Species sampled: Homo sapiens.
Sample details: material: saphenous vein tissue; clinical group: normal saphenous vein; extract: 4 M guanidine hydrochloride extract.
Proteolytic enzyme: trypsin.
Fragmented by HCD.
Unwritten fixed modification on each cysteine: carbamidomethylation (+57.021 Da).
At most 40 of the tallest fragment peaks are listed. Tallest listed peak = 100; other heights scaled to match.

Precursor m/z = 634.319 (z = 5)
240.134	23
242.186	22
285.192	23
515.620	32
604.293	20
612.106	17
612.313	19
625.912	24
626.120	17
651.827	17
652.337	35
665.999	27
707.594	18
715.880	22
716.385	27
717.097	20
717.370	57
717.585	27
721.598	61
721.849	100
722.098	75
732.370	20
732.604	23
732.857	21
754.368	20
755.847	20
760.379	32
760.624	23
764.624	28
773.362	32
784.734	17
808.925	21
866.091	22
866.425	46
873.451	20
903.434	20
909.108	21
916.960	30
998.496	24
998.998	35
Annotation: 717.370 is y6; 866.425 is y22+++ iso1; 998.998 is y17++ iso1; 916.960 is y16++; 716.385 is y12++ iso1; 665.999 is y17+++; 998.496 is y17++; 285.192 is b2; 715.880 is y12++; 866.091 is y22+++; 808.925 is y14++; 909.108 is y23+++; 604.293 is y5; 873.451 is y15++; 651.827 is y11++; 784.734 is y20+++
Ranked matches:
- [+43.0058]-LKGTEDEVEKYSESVKEAQEKLEQAEK, 0.90
Protein's organism: Homo sapiens; Precursor neutral mass: 3166.559 Da; Residues whose order the peaks leave open: L1-K2, G3-T4, D6-E7, V8-K10, S14-V15, E17-K21, E23-K27